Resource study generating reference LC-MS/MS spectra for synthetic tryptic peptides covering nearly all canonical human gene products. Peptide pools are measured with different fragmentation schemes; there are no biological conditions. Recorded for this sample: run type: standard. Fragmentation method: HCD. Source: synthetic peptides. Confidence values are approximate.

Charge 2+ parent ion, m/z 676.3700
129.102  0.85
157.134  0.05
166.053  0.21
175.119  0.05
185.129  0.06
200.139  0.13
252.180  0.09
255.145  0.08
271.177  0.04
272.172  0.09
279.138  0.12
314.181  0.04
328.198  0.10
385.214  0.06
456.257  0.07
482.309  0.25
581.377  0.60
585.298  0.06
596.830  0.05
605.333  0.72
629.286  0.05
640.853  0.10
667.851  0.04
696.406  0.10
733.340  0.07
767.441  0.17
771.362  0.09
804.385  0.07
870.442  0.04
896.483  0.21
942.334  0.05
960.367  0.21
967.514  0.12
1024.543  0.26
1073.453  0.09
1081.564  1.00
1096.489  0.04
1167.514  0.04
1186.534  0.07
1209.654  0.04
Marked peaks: y1 at 175.119, internal AK at 200.139, y2-NH3 at 255.145, b3 at 271.177, y2 at 272.172, internal AKGG at 314.181, b4 at 328.198, b6 at 456.257, y4 at 482.309, y5 at 581.377, b7 at 585.298, y12^2+ at 605.333, y13^2+ at 640.853, p-NH3^2+ at 667.851, y6 at 696.406, y7 at 767.441, b9 at 771.362, y8 at 896.483, y9 at 967.514, y10 at 1024.543, y11 at 1081.564, y12 at 1209.654
Possible peptides:
  AAKGGAEADVPLPR (confidence 0.99)
PTMs: none; Molecular formula: C58H98N18O19; Calculated monoisotopic mass: 1350.7256 Da; Intensity explained: 66%; Observed mass: 1350.725 Da; Stretches of unproven order: P11-L12